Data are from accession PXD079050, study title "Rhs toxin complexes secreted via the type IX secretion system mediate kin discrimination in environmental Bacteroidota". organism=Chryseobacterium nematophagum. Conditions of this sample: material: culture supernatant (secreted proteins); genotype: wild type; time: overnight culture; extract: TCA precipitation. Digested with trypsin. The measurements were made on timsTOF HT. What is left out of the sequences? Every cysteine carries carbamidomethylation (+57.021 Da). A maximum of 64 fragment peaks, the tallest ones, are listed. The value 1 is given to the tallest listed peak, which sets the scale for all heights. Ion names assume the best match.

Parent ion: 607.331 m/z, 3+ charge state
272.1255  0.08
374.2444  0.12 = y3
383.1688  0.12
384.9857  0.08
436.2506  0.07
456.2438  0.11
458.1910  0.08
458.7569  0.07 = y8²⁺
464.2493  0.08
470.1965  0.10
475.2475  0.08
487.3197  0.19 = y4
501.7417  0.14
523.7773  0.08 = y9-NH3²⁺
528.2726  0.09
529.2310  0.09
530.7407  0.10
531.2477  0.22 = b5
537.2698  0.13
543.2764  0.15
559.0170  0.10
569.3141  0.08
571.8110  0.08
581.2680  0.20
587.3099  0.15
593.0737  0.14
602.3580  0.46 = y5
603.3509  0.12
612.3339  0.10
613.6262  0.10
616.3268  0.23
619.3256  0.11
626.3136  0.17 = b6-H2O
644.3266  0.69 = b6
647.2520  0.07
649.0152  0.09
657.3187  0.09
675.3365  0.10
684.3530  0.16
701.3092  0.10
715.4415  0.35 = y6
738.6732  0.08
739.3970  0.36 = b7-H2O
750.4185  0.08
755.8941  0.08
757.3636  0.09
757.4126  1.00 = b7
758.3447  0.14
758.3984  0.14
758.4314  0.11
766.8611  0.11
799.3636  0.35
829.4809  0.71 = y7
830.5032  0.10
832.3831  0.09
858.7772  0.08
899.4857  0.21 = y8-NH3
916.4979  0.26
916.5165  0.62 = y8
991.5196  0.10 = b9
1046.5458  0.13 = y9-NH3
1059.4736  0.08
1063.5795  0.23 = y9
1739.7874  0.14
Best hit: TKDGELLFSNIDLNLK
P(correct): 0.99
Protein match: Probable ATP-binding protein YbiT (D1631_01175, A0A3M7LGC0)
Protein positions: 328-343
Species: Chryseobacterium nematophagum
Stretches of unproven order: T1-E5, N14-K16